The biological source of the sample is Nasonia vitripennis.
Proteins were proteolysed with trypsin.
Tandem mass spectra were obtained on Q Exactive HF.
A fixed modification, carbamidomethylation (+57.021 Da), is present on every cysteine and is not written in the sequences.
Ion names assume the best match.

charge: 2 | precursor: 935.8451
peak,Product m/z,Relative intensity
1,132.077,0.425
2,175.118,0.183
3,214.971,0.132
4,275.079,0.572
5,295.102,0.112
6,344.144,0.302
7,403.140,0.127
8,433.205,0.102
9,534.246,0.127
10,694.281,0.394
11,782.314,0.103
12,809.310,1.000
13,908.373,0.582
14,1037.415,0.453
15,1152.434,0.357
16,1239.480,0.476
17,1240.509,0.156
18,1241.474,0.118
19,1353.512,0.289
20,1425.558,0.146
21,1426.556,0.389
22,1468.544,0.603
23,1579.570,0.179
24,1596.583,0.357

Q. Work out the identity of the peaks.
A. 175.118 y1 +R, 433.205 y3 +EE, 534.246 y4 +T, 694.281 y5 +C, 809.310 y6 +D, 908.373 y7 +V, 1037.415 y8 +E, 1152.434 y9 +D, 1239.480 y10 +S, 1353.512 y11 +N, 1468.544 y12 +D, 1596.583 y13 +Q, 275.079 b2 +NC, 403.140 b3 +Q, 1579.570 y13-NH3, 344.144 internal DEV

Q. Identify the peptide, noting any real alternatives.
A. NCQDNSDEVDCTEER
Confidence in the match: 99%

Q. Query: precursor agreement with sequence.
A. +0.8 ppm, based on a calculated m/z of 935.8443.

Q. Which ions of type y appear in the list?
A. y1, y3, y4, y5, y6, y7, y8, y9, y10, y11, y12 and y13.